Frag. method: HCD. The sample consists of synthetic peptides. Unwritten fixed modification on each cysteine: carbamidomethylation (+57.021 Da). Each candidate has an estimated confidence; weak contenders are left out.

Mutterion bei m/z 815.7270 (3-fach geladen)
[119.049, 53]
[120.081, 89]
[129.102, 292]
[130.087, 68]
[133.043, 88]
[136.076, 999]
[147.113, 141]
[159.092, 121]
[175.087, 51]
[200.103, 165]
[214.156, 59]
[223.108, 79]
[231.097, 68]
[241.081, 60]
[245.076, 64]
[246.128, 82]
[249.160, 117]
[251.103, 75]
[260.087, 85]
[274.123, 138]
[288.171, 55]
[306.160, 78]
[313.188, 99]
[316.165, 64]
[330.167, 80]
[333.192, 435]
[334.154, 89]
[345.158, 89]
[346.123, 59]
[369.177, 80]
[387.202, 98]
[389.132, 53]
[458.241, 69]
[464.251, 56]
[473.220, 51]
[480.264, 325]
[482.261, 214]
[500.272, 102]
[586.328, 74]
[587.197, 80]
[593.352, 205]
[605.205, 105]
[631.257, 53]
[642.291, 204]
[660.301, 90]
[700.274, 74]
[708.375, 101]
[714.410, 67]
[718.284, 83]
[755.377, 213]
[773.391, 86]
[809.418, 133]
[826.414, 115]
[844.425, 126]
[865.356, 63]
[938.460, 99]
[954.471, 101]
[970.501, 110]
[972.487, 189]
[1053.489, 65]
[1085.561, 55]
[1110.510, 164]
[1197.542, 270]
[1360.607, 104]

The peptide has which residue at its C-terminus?
Lysine, K.

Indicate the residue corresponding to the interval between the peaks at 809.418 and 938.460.
For a gap of 129.042, the match is glutamate (E), with residue mass 129.043.

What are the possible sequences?
EEKLCLAQLYSGDETDLFWK (very strong, 99%)

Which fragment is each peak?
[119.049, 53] none
[120.081, 89] immonium F
[129.102, 292] y1-H2O
[130.087, 68] y1-NH3
[133.043, 88] immonium C(cam)
[136.076, 999] immonium Y
[147.113, 141] y1
[159.092, 121] immonium W
[175.087, 51] none
[200.103, 165] int. AQ
[214.156, 59] none
[223.108, 79] int. YS-CO
[231.097, 68] a2
[241.081, 60] b2-H2O
[245.076, 64] int. DE
[246.128, 82] int. LC-CO
[249.160, 117] none
[251.103, 75] int. YS
[260.087, 85] int. SGD
[274.123, 138] int. LC
[288.171, 55] none
[306.160, 78] int. FW-CO
[313.188, 99] int. LAQ
[316.165, 64] y2-NH3
[330.167, 80] int. TDL
[333.192, 435] y2
[334.154, 89] int. FW
[345.158, 89] int. CLA
[346.123, 59] int. DET
[369.177, 80] b3-H2O
[387.202, 98] b6++
[389.132, 53] int. SGDE
[458.241, 69] int. LCLA
[464.251, 56] none
[473.220, 51] int. CLAQ
[480.264, 325] y3
[482.261, 214] b4-H2O
[500.272, 102] b4
[586.328, 74] none
[587.197, 80] none
[593.352, 205] y4
[605.205, 105] none
[631.257, 53] none
[642.291, 204] b5-H2O
[660.301, 90] b5
[700.274, 74] none
[708.375, 101] y5
[714.410, 67] none
[718.284, 83] none
[755.377, 213] b6-H2O
[773.391, 86] b6
[809.418, 133] y6
[826.414, 115] b7-H2O
[844.425, 126] b7
[865.356, 63] none
[938.460, 99] y7
[954.471, 101] b8-H2O
[970.501, 110] none
[972.487, 189] b8
[1053.489, 65] y8
[1085.561, 55] b9
[1110.510, 164] y9
[1197.542, 270] y10
[1360.607, 104] y11

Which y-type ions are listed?
y1, y2, y3, y4, y5, y6, y7, y8, y9, y10 and y11.

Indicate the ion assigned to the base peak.
m/z 136.076 is identified as immonium Y, representing the immonium ion of tyrosine.